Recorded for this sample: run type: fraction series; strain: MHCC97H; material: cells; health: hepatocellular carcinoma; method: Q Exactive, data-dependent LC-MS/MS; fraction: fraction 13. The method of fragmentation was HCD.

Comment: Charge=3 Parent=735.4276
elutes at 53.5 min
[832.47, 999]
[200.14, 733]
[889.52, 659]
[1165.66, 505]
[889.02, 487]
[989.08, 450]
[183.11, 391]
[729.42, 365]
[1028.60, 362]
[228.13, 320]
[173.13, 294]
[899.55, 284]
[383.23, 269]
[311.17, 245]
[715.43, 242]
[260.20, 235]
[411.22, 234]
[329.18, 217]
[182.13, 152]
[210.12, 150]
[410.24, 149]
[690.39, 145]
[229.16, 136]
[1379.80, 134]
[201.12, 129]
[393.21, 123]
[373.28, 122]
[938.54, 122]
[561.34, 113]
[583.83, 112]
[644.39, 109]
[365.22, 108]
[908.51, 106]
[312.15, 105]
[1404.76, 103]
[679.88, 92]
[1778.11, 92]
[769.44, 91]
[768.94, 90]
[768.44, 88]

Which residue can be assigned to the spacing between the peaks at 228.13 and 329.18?
The gap is 101.05, which matches threonine (T), residue mass 101.05.

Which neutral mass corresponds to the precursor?
2203.261 Da; that is (m/z − 1.00728) times 3.

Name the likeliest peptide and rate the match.
QVTVIGAGVTLHEALAAAELLK, probability 99%

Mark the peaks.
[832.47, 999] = y17++
[200.14, 733] = a2
[889.52, 659] = y18++ iso1
[1165.66, 505] = y11
[889.02, 487] = y18++
[989.08, 450] = y20++
[183.11, 391] = int(VT-H2O)
[729.42, 365] = precursor-H2O+++
[1028.60, 362] = y10
[228.13, 320] = b2
[173.13, 294] = int(VT-CO)
[899.55, 284] = y9
[383.23, 269] = unknown
[311.17, 245] = b3-H2O
[715.43, 242] = y7
[260.20, 235] = y2
[411.22, 234] = b4-NH3
[329.18, 217] = b3
[182.13, 152] = unknown
[210.12, 150] = b2-H2O
[410.24, 149] = b4-H2O
[690.39, 145] = y13++
[229.16, 136] = unknown
[1379.80, 134] = y13
[201.12, 129] = int(VT)
[393.21, 123] = unknown
[373.28, 122] = y3
[938.54, 122] = y19++
[561.34, 113] = unknown
[583.83, 112] = unknown
[644.39, 109] = y6
[365.22, 108] = unknown
[908.51, 106] = b10-H2O
[312.15, 105] = b3-NH3
[1404.76, 103] = unknown
[679.88, 92] = b14-H2O++
[1778.11, 92] = unknown
[769.44, 91] = unknown
[768.94, 90] = y15++ iso1
[768.44, 88] = y15++